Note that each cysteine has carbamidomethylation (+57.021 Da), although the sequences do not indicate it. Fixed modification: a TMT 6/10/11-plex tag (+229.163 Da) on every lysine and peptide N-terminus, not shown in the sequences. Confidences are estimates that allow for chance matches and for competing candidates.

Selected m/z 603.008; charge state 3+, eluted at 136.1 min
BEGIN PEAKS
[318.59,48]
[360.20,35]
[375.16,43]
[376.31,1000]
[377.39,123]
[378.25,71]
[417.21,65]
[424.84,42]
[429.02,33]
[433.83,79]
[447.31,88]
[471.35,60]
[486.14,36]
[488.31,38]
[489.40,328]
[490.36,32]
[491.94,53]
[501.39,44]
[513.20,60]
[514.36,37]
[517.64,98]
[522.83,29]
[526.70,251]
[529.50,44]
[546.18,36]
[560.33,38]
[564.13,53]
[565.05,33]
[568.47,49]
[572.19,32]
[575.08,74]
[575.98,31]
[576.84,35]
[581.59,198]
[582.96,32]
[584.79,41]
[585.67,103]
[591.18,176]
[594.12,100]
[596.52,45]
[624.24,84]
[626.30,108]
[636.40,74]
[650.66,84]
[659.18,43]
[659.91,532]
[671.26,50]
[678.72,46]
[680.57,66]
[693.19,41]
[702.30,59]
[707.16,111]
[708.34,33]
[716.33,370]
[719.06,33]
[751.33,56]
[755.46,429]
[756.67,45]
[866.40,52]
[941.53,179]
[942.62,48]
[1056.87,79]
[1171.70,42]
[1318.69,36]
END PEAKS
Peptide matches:
#1 GIILEWDDM[Oxidation]LK (secure)
Modified residues: oxidation on M9
Monoisotopic mass: 1806.0003 Da
Matched intensity: 59%
Bonds covered: 6 of 10
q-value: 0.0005
Source protein: Actin 2 (PAPYR_5869, A0ABQ8UGT6)
Protein positions: 161-171
Organism: Paratrimastix pyriformis
Termini: one end was not made by the enzyme
Stretches of unproven order: G1-L4
Annotation:
| m/z | ion |
|---|---|
| 376.31 | y1 |
| 659.91 | b9 2+ |
| 755.46 | b5 |
| 716.33 | b10 2+ |
| 489.40 | y2 |
| 526.70 | y6 2+ |
| 941.53 | b6 |
| 591.18 | y7 2+ |
| 377.39 | y1 isotope |
| 626.30 | b4 |
| 433.83 | y5 2+ |
| 636.40 | y3 |
| 866.40 | y5 |
| 942.62 | b6 isotope |
| 1171.70 | b8 |
| 1318.69 | b9 |
| 490.36 | y2 isotope |

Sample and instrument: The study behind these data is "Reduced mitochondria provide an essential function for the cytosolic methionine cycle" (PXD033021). Organism: Paratrimastix pyriformis. The protein sample was treated with trypsin for digestion. Acquisition: CID on Orbitrap Fusion. MS2 resolution: low (0.5 m/z tolerance).